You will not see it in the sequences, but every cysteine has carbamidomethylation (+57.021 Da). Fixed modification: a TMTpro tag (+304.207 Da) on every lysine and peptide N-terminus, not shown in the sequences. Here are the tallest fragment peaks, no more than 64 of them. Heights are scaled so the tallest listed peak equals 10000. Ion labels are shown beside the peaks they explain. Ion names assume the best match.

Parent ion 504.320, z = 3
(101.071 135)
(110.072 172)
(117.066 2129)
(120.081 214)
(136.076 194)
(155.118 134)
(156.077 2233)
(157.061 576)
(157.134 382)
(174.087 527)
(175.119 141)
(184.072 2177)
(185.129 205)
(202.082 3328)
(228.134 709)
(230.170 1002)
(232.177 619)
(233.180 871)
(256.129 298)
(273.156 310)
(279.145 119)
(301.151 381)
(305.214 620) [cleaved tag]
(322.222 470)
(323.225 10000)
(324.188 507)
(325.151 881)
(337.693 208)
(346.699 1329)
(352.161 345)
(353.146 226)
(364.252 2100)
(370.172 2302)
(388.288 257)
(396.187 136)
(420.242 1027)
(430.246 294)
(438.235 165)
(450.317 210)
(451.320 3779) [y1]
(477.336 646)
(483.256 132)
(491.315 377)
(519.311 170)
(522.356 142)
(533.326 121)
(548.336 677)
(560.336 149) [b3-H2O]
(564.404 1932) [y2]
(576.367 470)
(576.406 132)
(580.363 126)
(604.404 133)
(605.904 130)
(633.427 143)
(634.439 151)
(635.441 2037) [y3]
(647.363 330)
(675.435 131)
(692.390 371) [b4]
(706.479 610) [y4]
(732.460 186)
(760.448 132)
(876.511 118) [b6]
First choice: TTANLAALK
Estimated confidence: 99%
Also possible: none found
Molecular formula: C55[13C]14H121N13[15N]4O19
Theoretical neutral mass: 1509.9376 Da
Explained intensity: 19%
Cleavages seen: 5 of 8
Protein match: 3'-5' RNA helicase YTHDC2 (YTHDC2, Q9H6S0)
Measured neutral mass: 1509.938 Da

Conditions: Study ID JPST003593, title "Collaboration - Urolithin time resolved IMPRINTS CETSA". The analysed material came from Homo sapiens. Experimental condition: strain: HEK293; material: cells; fraction: 18. For digestion, trypsin was used. Mass spectrometer: Q Exactive. Fragmentation method: HCD.